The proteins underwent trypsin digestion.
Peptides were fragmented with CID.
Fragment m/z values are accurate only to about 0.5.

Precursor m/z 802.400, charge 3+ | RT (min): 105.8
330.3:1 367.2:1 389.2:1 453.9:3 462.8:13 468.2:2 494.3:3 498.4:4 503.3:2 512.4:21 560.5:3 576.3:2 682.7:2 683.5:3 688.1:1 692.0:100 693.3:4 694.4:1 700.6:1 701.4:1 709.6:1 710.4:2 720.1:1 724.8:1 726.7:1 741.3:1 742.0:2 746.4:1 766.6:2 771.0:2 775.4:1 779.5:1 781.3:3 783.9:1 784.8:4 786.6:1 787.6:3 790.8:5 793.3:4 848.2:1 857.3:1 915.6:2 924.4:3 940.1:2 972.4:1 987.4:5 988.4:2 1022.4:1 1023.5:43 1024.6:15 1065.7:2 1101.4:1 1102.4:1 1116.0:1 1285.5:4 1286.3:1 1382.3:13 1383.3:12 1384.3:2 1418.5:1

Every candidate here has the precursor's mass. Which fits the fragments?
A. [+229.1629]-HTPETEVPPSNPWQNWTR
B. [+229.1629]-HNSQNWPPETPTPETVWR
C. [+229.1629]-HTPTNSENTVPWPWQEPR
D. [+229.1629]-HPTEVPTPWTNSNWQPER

A
b and y ions matched in the spectrum: 22 for A, 6 for B, 4 for C and 5 for D.

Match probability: 0.99
Assignments: 987.4: y7, 494.3: y7(2+), 1285.5: y10, 692.0: y11(2+), 468.2: b2, 924.4: b6, 462.8: b6(2+), 1023.5: b7, 512.4: b7(2+), 915.6: b14(2+), 1065.7: b16(2+), 988.4: y7 M+1, 1024.6: b7 M+1, 1286.3: y10 M+1